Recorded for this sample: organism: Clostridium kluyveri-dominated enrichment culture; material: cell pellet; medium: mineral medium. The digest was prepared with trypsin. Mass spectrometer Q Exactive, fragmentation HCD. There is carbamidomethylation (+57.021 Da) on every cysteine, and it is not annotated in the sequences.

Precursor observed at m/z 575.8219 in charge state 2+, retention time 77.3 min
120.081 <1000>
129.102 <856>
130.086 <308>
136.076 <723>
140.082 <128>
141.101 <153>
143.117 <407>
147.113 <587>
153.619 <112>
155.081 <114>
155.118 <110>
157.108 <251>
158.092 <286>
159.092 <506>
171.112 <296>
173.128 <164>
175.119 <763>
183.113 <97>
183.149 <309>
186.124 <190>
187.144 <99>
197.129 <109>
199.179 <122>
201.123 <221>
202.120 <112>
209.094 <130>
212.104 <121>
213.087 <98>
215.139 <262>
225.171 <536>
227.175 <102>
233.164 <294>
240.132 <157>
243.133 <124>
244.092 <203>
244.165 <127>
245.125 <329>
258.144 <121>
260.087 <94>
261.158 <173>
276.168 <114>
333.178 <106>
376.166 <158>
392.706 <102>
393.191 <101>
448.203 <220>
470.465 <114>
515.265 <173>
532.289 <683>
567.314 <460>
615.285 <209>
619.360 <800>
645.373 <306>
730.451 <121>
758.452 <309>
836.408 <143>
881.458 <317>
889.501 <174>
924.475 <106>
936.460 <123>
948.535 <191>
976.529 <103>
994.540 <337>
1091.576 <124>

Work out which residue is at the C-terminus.
Arginine (R).

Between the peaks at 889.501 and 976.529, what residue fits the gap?
The interval measures 87.028 and matches serine (S), residue mass 87.032.

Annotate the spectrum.
175.119 (y_1+ +R), 393.191 (y_3+ +MS), 619.360 (y_5+ +II), 881.458 (y_7+ +FD), 994.540 (y_8+ +I), 532.289 (b_4+), 645.373 (b_5+ +I), 758.452 (b_6+ +I), 889.501 (b_7+ +M), 976.529 (b_8+ +S), 157.108 (y_1-H2O+), 158.092 (y_1-NH3+), 245.125 (y_2-NH3+), 376.166 (y_3-NH3+), 515.265 (b_4-NH3+), 948.535 (a_8+), 567.314 (prec-NH3++), 120.081 (imm. F)

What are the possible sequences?
- RIFDIIMSR	firm